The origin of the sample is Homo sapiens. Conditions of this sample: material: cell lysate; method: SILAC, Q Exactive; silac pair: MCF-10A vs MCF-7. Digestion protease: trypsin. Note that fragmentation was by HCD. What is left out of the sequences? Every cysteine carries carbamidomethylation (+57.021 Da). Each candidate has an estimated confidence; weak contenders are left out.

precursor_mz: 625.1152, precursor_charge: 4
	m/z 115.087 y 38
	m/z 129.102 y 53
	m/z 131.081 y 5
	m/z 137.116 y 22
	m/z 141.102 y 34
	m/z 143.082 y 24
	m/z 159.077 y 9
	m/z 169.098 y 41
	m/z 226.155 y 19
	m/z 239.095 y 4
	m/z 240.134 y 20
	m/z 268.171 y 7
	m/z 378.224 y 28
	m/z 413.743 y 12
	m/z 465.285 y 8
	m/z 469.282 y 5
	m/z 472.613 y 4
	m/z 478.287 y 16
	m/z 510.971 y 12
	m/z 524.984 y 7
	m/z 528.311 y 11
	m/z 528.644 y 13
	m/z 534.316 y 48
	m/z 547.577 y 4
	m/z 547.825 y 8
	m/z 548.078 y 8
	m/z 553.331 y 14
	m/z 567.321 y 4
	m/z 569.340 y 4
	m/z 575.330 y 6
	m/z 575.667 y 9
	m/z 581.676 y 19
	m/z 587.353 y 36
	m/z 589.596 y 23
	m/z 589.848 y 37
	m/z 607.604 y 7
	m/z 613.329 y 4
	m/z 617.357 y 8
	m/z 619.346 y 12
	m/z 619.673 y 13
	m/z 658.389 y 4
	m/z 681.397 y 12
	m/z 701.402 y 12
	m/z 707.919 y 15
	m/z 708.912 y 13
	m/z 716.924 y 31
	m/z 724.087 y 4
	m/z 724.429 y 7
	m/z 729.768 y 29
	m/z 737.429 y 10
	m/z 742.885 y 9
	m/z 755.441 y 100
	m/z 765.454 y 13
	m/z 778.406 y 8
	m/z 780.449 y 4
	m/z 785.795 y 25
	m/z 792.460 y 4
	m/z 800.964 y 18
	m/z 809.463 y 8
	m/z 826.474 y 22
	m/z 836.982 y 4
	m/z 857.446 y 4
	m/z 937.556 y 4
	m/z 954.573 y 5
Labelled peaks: 587.35 = y6, 658.39 = y7 +A, 755.44 = y8 +P, 378.22 = y8++, 826.47 = y9 +A, 413.74 = y9++, 954.57 = y10 +K, 729.77 = y22+++, 785.80 = y24+++ +PA, 589.60 = y24++++, 809.46 = y25+++ +A, 143.08 = b2 +AA, 240.13 = b3 +P, 472.61 = b15+++, 581.68 = b18+++ +QKA, 129.10 = y1-H2O, 569.34 = y6-H2O, 737.43 = y8-H2O, 937.56 = y10-NH3, 469.28 = y10-NH3++, 617.36 = y13-NH3++, 716.92 = y15-NH3++, 780.45 = y16-H2O++, 115.09 = a2, 131.08 = internal AS-CO, 141.10 = internal AP-CO, 159.08 = internal AS, 169.10 = internal AP, 226.16 = internal PK, 465.29 = internal PAPKA, 589.85 = y24++++ 13C
Hits:
1. AAPAPKAQKGQKAPAQKAPAPKASGK (90%)
Calculated monoisotopic mass: 2496.4289 Da | Explained intensity: 65% | Taxon: Homo sapiens